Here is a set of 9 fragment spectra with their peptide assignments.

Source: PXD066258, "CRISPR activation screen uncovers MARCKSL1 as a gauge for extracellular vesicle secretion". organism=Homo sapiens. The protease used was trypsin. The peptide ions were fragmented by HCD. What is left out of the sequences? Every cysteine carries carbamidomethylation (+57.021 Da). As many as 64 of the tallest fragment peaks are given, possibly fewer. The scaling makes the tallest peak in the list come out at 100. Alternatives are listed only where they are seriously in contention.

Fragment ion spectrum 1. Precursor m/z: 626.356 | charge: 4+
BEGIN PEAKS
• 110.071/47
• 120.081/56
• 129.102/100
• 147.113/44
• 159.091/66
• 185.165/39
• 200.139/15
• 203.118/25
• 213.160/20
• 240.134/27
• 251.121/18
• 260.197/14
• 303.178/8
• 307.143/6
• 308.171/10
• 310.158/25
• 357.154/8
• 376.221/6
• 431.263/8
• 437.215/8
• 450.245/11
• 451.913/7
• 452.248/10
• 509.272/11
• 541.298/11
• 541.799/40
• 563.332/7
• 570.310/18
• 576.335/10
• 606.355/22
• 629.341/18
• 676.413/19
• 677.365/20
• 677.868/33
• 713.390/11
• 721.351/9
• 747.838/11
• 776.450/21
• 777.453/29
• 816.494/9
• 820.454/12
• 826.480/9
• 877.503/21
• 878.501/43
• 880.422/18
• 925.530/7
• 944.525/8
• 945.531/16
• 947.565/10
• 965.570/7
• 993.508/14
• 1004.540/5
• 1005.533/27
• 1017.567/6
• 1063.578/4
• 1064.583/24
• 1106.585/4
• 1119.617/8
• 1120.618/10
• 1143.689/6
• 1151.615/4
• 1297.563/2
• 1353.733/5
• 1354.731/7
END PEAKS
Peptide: LVEKPSPLTLAPHDFANIKANVK
Posterior probability: 0.90
Matched intensity: 35%; Taxon: Homo sapiens; Observed mass: 2501.395 Da; Residues whose order the peaks leave open: L1-V2, E3-P7, L8-T9, L10-A11, P12-H13, D14-K19, A20-V22
Annotation:
110.071  immonium H
120.081  immonium F
129.102  y1-H2O
147.113  y1
185.165  a2
213.160  b2
376.221  b7^2+
431.263  y4
451.913  y12^3+
452.248  y12^3+ iso1
677.365  y12^2+
947.565  b9-H2O
965.570  b9
1063.578  b20-NH3^2+
1119.617  y10
1120.618  b21-NH3^2+
1353.733  y12
1354.731  y12 iso1

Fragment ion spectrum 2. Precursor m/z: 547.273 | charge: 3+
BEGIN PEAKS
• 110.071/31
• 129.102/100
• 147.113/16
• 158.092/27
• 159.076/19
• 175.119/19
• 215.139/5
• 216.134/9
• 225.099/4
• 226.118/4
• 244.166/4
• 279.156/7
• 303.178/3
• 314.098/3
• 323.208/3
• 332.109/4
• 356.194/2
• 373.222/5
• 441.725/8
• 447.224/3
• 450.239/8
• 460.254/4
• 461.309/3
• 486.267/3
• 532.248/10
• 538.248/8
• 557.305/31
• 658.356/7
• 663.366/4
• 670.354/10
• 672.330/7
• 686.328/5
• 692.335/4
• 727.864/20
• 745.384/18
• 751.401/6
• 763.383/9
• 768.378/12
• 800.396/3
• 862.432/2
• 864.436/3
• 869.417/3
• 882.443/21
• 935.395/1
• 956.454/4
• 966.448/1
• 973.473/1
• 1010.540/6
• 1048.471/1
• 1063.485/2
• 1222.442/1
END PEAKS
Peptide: NADSEIKHSTPSPTR
Posterior probability: 0.99
Matched intensity: 48%; Taxon: Homo sapiens; Observed mass: 1638.797 Da; Residues whose order the peaks leave open: S4-I6, P13-T14
Annotation:
110.071  immonium H
158.092  a2
175.119  y1
225.099  internal-HS
279.156  y5^2+
314.098  internal-DSE-H2O
332.109  internal-DSE
356.194  y3-NH3
373.222  y3
441.725  y8^2+
460.254  y4
557.305  y5
658.356  y6
670.354  y12^2+
727.864  y13^2+
745.384  y7
763.383  y14^2+
864.436  y8-H2O
882.443  y8
1010.540  y9

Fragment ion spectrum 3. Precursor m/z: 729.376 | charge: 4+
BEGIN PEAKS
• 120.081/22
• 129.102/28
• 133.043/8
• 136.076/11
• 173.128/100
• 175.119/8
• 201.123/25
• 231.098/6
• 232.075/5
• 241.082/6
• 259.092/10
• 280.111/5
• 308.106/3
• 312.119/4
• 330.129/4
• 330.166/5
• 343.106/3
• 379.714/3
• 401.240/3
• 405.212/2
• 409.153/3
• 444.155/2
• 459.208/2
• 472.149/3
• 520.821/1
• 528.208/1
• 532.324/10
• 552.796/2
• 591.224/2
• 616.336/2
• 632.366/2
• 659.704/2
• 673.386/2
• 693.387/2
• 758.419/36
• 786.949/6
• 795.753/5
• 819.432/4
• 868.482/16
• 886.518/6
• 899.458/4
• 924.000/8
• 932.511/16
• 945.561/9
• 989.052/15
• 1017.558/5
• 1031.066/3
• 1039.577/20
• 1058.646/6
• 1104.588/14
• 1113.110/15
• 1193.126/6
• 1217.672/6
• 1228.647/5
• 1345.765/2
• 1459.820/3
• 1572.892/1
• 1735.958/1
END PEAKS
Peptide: SIEEACFTLQYLNKLSMKPEPLFR
Posterior probability: 0.99
Matched intensity: 87%; Taxon: Homo sapiens; Observed mass: 2913.475 Da; Residues whose order the peaks leave open: S1-I2, P19-E20, P21-F23
Annotation:
120.081  immonium F
133.043  immonium C(cam)
136.076  immonium Y
173.128  a2
175.119  y1
201.123  b2
231.098  internal-EE-CO
232.075  internal-AC
241.082  internal-EE-H2O
259.092  internal-EE
280.111  internal-CF-CO
308.106  internal-CF
312.119  internal-EEA-H2O
330.129  internal-EEA
330.166  b3
379.714  y6^2+
405.212  internal-LQY
409.153  internal-CFT
459.208  b4
532.324  y4
552.796  y9^2+
659.704  y16^3+
673.386  y11^2+
693.387  y17^3+
758.419  y6
786.949  y13^2+
795.753  y19^3+
819.432  y20^3+
868.482  y14^2+
886.518  y7
924.000  y15-NH3^2+
932.511  y15^2+
989.052  y16^2+
1017.558  y8
1031.066  y17-NH3^2+
1039.577  y17^2+
1104.588  y9
1113.110  y18^2+
1193.126  y19^2+
1217.672  y10
1228.647  y20^2+
1345.765  y11
1459.820  y12
1572.892  y13
1735.958  y14

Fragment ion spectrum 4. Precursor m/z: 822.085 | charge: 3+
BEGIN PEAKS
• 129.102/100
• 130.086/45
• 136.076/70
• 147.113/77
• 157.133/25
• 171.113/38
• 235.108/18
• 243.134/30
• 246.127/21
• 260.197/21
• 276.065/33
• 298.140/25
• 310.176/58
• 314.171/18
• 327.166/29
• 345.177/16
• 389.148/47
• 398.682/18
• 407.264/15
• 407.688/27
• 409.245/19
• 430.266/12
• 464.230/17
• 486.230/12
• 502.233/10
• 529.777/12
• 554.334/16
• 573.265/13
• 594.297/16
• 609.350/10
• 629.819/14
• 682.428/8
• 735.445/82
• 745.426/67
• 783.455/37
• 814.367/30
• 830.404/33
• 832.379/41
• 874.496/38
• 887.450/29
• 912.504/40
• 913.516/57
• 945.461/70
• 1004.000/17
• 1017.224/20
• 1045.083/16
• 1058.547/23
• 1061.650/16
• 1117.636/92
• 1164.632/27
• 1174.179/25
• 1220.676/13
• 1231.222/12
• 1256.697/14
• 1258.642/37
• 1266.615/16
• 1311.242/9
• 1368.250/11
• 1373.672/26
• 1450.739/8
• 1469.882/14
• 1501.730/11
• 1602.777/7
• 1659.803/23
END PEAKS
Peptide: IGSSLYALGTQDSTDICKFFLK
Posterior probability: 0.99
Matched intensity: 34%; Taxon: Homo sapiens; Observed mass: 2463.233 Da; Residues whose order the peaks leave open: I1-G2, Y6-L8, S13-C17
Annotation:
129.102  y1-H2O
130.086  y1-NH3
136.076  immonium Y
147.113  y1
171.113  b2
260.197  y2
327.166  b4-H2O
345.177  b4
389.148  internal-DIC
407.264  y3
554.334  y4
682.428  y5
830.404  y14^2+
1004.000  y17^2+
1258.642  y10
1373.672  y11
1501.730  y12
1602.777  y13
1659.803  y14

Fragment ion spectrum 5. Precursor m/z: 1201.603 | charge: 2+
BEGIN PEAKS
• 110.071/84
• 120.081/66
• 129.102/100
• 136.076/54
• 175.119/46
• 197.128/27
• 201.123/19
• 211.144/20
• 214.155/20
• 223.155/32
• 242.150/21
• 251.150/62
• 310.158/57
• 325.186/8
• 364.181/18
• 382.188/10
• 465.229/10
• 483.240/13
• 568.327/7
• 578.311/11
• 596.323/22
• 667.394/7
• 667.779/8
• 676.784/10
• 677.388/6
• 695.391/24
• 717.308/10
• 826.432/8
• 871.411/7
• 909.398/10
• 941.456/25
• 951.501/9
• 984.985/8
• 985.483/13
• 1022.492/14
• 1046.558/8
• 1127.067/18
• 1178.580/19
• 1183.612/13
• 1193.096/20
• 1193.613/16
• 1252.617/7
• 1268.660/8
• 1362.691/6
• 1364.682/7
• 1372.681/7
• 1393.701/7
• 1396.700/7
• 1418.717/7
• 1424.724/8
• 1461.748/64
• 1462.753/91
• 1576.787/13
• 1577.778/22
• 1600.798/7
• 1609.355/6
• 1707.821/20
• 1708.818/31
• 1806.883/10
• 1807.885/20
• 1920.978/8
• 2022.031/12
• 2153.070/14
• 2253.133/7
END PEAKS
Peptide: HLMTLVMDPLQTASVQWFER
Posterior probability: 0.99
Matched intensity: 61%; Taxon: Homo sapiens; Observed mass: 2401.191 Da; Residues whose order the peaks leave open: H1-L2, L10-E19
Annotation:
110.071  immonium H
120.081  immonium F
175.119  y1
211.144  internal-PL
214.155  internal-LQ-CO
223.155  a2
242.150  internal-LQ
251.150  b2
364.181  b3-H2O
382.188  b3
465.229  b4-H2O
483.240  b4
568.327  a5
578.311  b5-H2O
596.323  b5
667.394  a6
677.388  b6-H2O
695.391  b6
826.432  b7
941.456  b8
1193.096  prec-NH3^2+
1362.691  b12-H2O
1364.682  y11
1461.748  y12
1462.753  y12 iso1
1576.787  y13
1577.778  y13 iso1
1707.821  y14
1708.818  y14 iso1
1806.883  y15
1807.885  y15 iso1

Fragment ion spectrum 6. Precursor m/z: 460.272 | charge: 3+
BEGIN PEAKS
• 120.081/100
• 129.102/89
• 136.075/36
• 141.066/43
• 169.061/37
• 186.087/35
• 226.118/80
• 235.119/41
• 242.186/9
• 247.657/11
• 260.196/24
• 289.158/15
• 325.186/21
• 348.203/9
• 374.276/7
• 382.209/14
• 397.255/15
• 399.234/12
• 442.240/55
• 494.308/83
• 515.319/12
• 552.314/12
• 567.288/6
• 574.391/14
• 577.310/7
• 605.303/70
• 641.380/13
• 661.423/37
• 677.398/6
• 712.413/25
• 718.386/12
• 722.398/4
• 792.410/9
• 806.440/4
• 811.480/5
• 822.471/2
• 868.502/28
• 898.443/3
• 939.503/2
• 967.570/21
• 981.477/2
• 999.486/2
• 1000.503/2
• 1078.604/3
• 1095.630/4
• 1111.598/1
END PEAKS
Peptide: GRLDYLSSLKVK
Posterior probability: 0.90
Matched intensity: 31%; Taxon: Homo sapiens; Observed mass: 1377.794 Da; Residues whose order the peaks leave open: G1-D4, S8-L9, K10-K12
Annotation:
129.102  y1-H2O
136.075  immonium Y
374.276  y3
442.240  b4
574.391  y5
577.310  a5
605.303  b5
661.423  y6
718.386  b6

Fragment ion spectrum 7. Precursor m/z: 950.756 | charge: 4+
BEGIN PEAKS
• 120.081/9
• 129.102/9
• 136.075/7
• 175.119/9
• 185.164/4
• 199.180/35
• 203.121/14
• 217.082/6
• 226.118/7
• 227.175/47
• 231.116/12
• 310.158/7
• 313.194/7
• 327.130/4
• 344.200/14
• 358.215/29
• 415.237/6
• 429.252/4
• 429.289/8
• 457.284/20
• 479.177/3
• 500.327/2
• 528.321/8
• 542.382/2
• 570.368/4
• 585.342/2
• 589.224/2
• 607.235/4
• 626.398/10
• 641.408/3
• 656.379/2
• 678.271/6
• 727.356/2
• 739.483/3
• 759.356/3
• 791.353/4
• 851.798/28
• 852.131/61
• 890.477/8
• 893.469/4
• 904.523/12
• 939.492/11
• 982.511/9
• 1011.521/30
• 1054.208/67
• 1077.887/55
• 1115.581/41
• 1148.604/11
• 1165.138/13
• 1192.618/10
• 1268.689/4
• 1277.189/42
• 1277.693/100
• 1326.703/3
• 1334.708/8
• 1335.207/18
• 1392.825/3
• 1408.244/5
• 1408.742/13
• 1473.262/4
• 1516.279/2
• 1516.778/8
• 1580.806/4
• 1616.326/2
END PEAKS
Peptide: LIMVLAGASEFDPQYNKDATSRPTDNILIPQLIR
Posterior probability: 0.90
Matched intensity: 57%; Taxon: Homo sapiens; Observed mass: 3798.995 Da; Residues whose order the peaks leave open: G7-A8, S9-E10, P13-D18, A19-R22, P23-L28, P30-I33
Annotation:
120.081  immonium F
136.075  immonium Y
175.119  y1
199.180  a2
227.175  b2
344.200  internal-IMV
358.215  b3
415.237  internal-MVLA
429.289  a4
457.284  b4
479.177  internal-SEFD
570.368  b5
626.398  y5
641.408  b6
739.483  y6
851.798  y22^3+
852.131  y22^3+ iso1
904.523  y16^2+
1268.689  y22-NH3^2+
1277.189  y22^2+
1277.693  y22^2+ iso1
1334.708  y23^2+
1335.207  y23^2+ iso1
1392.825  y12
1408.244  y24^2+
1408.742  y24^2+ iso1
1516.279  y26^2+
1516.778  y26^2+ iso1

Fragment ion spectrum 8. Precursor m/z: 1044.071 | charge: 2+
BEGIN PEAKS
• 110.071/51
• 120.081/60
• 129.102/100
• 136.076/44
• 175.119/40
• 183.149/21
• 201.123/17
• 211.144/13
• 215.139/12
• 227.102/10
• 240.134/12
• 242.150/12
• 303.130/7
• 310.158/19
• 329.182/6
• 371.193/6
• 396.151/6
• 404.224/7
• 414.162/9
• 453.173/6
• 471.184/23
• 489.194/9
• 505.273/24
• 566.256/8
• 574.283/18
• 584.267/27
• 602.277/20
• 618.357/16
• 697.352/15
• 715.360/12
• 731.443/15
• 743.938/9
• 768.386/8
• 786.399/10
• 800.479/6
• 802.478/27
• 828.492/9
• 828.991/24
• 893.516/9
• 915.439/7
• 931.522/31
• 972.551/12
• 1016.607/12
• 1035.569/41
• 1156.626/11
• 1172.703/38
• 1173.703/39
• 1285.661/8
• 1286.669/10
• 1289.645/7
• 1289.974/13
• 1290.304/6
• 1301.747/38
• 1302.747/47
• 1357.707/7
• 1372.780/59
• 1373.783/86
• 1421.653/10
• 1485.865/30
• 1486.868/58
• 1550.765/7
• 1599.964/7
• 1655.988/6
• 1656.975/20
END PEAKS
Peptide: SGGTEGLLAEKLEALITQTR
Posterior probability: 0.99
Matched intensity: 56%; Taxon: Homo sapiens; Observed mass: 2086.127 Da; Residues whose order the peaks leave open: S1-T4, K11-L12, Q18-T19
Annotation:
175.119  y1
215.139  internal-IT
303.130  b4
329.182  internal-AEK
404.224  y3
414.162  b5-H2O
471.184  b6-H2O
489.194  b6
505.273  y4
574.283  a7
584.267  b7-H2O
602.277  b7
618.357  y5
697.352  b8-H2O
715.360  b8
731.443  y6
768.386  b9-H2O
786.399  b9
802.478  y7
828.492  y15^2+
915.439  b10
931.522  y8
1035.569  prec-NH3^2+
1156.626  b12
1172.703  y10
1173.703  y10 iso1
1285.661  b13
1286.669  b13 iso1
1301.747  y11
1302.747  y11 iso1
1372.780  y12
1373.783  y12 iso1
1485.865  y13
1655.988  y15

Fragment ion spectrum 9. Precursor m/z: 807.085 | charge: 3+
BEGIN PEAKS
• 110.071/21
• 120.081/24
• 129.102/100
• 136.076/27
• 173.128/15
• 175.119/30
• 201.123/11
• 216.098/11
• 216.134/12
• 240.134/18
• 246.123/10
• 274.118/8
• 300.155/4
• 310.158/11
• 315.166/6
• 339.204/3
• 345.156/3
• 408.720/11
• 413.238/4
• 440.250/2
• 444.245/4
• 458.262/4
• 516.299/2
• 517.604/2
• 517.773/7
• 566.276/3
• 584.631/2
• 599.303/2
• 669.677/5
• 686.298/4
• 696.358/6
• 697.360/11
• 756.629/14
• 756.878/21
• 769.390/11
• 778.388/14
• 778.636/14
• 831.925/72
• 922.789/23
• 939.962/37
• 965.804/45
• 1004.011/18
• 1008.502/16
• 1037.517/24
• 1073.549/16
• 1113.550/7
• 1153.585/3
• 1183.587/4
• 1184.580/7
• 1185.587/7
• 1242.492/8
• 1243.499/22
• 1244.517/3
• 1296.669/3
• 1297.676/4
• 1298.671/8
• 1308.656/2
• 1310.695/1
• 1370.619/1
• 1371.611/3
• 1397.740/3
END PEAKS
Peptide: LGIEKTDPTTLTDEEINRFAR
Posterior probability: 0.90
Matched intensity: 27%; Taxon: Homo sapiens; Observed mass: 2418.233 Da; Residues whose order the peaks leave open: G2-E4, T6-D7, P8-D13, E14-A20
Annotation:
120.081  immonium F
175.119  y1
300.155  internal-GIE
413.238  b4
444.245  y7-H2O^2+
517.773  y8^2+
566.276  y9-H2O^2+
769.390  y20^3+
831.925  y14^2+
939.962  y16^2+
1004.011  y17^2+
1153.585  y20^2+